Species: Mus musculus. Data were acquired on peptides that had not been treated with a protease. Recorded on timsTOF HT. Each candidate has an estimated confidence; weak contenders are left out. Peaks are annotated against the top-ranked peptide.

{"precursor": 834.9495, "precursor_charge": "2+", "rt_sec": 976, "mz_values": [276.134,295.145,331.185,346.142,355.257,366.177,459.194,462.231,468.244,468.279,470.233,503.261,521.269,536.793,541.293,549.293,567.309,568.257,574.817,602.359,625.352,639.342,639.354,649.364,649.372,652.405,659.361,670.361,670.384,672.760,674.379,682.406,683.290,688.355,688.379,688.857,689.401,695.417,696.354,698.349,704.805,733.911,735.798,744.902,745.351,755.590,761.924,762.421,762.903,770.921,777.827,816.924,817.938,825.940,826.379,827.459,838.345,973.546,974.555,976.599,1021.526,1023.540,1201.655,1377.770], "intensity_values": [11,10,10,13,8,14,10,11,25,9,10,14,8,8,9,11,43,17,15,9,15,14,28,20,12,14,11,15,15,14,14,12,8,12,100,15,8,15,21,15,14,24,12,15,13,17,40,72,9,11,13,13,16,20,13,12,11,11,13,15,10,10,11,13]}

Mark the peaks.
* 521.269 = y4
* 649.364 = y5 +K
* 973.546 = y8 +PQV
* 1201.655 = y10 +VE
* 733.911 = y12^2 +KH
* 331.185 = b3 +AMK
* 468.244 = b4 +H
* 567.309 = b5 +V
* 696.354 = b6 +E
* 574.817 = b10^2
* 688.379 = b12^2 +QV
* 761.924 = b13^2 +F
* 276.134 = y2-H2O
* 503.261 = y4-H2O
* 549.293 = b5-H2O
* 825.940 = precursor-H2O^2
* 366.177 = internal HVE
* 762.421 = b13^2 M+1
* 974.555 = y8 M+1

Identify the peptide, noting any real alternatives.
#1 AMKHVEPQVKQVFQ (99%)

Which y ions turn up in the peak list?
y4, y5, y8, y10 and y12.

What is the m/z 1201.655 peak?
m/z 1201.655 represents y10, namely the last 10 residues (VEPQVKQVFQ), charge 1+.

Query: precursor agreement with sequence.
The deviation from the calculated m/z of 834.9481 is +1.6 ppm.

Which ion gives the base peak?
The peak at m/z 688.379 is b12^2: the first 12 residues (AMKHVEPQVKQV), charge 2+.